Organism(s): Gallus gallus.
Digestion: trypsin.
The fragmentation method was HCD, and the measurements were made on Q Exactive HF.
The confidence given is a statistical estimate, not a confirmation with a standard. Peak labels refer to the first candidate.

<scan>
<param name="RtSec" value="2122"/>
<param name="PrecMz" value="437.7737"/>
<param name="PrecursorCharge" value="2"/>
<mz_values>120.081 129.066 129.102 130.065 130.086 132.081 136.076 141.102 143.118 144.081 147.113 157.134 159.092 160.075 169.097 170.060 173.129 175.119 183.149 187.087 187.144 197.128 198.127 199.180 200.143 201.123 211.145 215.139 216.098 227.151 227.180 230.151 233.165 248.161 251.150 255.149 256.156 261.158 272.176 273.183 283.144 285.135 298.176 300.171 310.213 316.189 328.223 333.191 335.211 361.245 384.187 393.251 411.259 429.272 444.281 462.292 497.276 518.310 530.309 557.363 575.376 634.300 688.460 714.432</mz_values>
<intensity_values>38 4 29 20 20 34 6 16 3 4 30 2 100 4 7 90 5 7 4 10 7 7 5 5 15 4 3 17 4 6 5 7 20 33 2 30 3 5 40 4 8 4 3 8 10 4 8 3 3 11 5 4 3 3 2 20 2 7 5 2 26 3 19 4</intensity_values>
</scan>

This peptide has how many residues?
The peptide has 7 residues.

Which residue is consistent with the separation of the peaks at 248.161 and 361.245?
With a residue mass of 113.084, leucine or isoleucine (L/I) matches the gap of 113.084.

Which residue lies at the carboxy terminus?
K, lysine.

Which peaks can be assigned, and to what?
W immonium at 159.09; a2 at 272.18; y2 at 248.16; y1 at 147.11; y1-H2O at 129.10; y5 at 575.38; y1-NH3 at 130.09; y4 at 462.29; y6 at 688.46; y3 at 361.25; internal-LIT-H2O at 310.21; internal-LIT at 328.22; b2 at 300.17; y2-H2O at 230.15; internal-TLT at 316.19; internal-TLT-H2O at 298.18; internal-ITLT at 429.27; y4-H2O at 444.28; y5-H2O at 557.36

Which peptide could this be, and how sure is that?
1) WLITLTK: very high

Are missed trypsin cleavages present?
No.